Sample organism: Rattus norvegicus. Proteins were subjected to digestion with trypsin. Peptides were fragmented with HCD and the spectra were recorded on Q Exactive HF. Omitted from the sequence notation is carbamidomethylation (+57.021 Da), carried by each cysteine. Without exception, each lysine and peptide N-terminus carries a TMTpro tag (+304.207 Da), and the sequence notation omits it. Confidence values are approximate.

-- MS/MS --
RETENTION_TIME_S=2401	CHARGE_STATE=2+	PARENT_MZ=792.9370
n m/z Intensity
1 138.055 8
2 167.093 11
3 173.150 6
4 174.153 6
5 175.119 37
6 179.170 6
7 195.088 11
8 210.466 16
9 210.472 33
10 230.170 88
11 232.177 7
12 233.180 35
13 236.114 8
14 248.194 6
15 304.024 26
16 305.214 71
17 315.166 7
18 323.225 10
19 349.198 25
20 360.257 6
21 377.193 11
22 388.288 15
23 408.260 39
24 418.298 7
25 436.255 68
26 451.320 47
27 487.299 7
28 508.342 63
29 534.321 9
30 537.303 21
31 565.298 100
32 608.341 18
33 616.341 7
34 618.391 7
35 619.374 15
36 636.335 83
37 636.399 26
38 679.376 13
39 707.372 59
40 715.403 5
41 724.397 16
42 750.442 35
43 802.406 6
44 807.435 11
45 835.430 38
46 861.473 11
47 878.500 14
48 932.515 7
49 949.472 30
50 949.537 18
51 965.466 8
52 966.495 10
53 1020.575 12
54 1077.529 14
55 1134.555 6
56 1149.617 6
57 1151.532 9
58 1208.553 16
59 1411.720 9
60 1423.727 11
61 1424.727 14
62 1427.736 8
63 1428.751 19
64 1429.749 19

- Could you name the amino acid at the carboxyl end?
  K = lysine.

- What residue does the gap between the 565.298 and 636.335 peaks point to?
  With a residue mass of 71.037, alanine (A) matches the gap of 71.037.

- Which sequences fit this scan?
    MEAAQNQGK (confidence 99%)

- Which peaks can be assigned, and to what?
  565.298 is b2, 636.335 is b3, 305.214 is intact tag, 436.255 is b1, 508.342 is y2, 707.372 is b4, 451.320 is y1, 408.260 is a1, 835.430 is b5, 750.442 is y4, 949.472 is b6, 636.399 is y3, 537.303 is a2, 949.537 is y6, 608.341 is a3, 619.374 is y3-17, 1077.529 is b7, 878.500 is y5, 679.376 is a4, 1020.575 is y7, 861.473 is y5-17, 807.435 is a5, 932.515 is y6-17, 618.391 is y3-18, 1149.617 is y8, 1134.555 is b8

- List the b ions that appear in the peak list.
  b1, b2, b3, b4, b5, b6, b7 and b8.

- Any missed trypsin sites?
  It has none.

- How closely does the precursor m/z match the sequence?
  Expected m/z 792.9366; deviation +0.5 ppm.

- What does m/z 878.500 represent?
  m/z 878.500 is y5: the last 5 residues (QNQGK), charge 1+.